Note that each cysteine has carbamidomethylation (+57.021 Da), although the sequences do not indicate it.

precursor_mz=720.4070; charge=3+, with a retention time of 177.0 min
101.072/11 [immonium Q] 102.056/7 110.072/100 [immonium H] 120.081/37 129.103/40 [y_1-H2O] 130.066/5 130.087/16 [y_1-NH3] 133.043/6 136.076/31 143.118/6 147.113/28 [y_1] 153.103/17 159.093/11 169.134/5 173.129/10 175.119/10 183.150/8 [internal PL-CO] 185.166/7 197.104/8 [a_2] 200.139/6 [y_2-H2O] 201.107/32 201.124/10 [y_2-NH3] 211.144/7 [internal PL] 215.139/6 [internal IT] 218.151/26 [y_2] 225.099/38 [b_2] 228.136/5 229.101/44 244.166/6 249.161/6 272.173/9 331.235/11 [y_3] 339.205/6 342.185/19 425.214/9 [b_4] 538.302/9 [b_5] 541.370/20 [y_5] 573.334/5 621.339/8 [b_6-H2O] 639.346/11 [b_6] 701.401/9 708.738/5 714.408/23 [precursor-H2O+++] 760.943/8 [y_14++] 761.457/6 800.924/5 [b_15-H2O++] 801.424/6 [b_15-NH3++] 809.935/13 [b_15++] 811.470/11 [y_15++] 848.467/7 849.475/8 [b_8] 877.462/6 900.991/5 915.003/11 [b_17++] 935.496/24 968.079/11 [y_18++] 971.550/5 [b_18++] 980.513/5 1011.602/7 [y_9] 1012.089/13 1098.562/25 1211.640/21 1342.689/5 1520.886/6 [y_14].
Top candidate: HSSLITPLQ[+0.9840]AVAQRDPIIAK, 0.90; or HSSLITPLQAVAQ[+0.9840]RDPIIAK, 0.10
Precursor error: -5.5 ppm | Intensity explained: 54% | Bond coverage: 10 of 19 | Protein match: DNA-dependent protein kinase catalytic subunit (PRKDC, P78527) | Position in protein: 2787-2806 | Organism: Homo sapiens | Measured neutral mass: 2158.199 Da
Probably co-isolated: PMLYSFQTSLPR, charge 2, m/z 720.37; its peaks: 175.12 -> y_1, 229.10 -> b_2, 272.17 -> y_2, 342.19 -> b_3, 573.33 -> y_5, 701.40 -> y_6, 848.47 -> y_7, 935.50 -> y_8, 1098.56 -> y_9, 1211.64 -> y_10, 1342.69 -> y_11

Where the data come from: Sample organism: Homo sapiens. Experimental condition: material: cells; extract: HLA class I bound peptides (immunoprecipitation); fraction: SCX fraction 3. Fragmented by HCD.